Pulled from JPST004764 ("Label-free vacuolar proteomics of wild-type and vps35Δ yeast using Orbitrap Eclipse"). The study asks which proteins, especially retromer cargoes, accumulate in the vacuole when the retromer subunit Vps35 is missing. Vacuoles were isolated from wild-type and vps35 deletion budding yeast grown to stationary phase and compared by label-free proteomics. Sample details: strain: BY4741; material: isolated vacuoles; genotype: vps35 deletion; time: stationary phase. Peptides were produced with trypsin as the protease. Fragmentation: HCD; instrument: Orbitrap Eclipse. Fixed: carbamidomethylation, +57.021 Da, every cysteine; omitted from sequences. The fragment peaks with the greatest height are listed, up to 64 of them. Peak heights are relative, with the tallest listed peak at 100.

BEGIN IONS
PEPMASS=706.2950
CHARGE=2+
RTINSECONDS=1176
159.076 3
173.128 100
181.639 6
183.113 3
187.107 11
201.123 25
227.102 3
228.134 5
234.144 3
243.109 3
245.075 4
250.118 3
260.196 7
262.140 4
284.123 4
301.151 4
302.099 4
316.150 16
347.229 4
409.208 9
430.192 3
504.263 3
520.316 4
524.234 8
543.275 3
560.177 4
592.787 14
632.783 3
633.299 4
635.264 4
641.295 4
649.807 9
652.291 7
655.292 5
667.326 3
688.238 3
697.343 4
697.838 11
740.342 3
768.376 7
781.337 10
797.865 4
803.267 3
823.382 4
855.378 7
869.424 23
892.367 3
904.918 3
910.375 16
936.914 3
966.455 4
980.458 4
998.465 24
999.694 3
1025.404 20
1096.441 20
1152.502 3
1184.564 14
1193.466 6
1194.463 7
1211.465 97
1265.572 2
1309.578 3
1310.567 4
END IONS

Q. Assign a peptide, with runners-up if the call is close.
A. TVDADEEQDFDK, 0.99

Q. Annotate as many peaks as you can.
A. a2 173.128 | b2-H2O 183.113 | b2 201.123 | int(DE) 245.075 | y2 262.140 | int(DAD) 302.099 | b3 316.150 | y3 409.208 | y4 524.234 | y5-NH3 635.264 | y5 652.291 | y6 781.337 | y7-H2O 892.367 | y7 910.375 | y8 1025.404 | y9 1096.441 | y10-H2O 1193.466 | y10-H2O isotope 1194.463 | y10 1211.465

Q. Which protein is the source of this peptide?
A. Gamma-glutamyl phosphate reductase (PRO2, P54885), residues 316 to 327.

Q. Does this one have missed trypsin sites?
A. No missed cleavages.

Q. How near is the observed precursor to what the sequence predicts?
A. Calculation gives m/z 706.2966, hence an error of -2.3 ppm.